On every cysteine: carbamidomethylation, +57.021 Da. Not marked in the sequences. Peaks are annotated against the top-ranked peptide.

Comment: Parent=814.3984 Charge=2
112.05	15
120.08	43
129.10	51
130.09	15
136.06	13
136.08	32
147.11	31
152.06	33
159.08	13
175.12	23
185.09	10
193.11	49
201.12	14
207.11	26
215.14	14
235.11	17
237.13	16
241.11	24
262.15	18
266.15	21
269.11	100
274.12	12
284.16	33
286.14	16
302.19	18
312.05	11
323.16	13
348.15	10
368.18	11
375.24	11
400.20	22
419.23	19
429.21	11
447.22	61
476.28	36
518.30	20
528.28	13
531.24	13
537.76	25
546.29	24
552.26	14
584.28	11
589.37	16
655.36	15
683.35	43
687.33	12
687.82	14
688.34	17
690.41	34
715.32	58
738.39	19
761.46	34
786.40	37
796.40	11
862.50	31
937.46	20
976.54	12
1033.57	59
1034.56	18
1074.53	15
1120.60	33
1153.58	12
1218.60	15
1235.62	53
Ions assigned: 120.08: immonium F | 175.12: y1 | 207.11: a2 | 235.11: b2 | 262.15: y2 | 274.12: b3-H2O | 375.24: y3 | 476.28: y4 | 589.37: y5 | 690.41: y6 | 862.50: y8 | 976.54: y9 | 1033.57: y10 | 1120.60: y11 | 1218.60: y12-NH3 | 1235.62: y12
Top candidate: FSGTN[Deamidated]SGNTATLTISR (0.99)
Modifications: deamidation on N5 | Precursor mass error: -1.6 ppm | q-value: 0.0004 | Observed mass: 1626.782 Da

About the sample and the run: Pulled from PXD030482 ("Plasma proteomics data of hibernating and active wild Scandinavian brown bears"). Organism(s): Ursus arctos arctos. Plasma proteomics of wild subadult Scandinavian brown bears sampled during hibernation (winter) and in the active state (summer). Paired winter and summer samples from the same bears allow identification of proteins linked to hibernation physiology. The sample: material: blood plasma (EDTA); extract: 50K MWCO filter permeate. Digestion protease: trypsin. Which instrument and fragmentation? Q Exactive HF and HCD.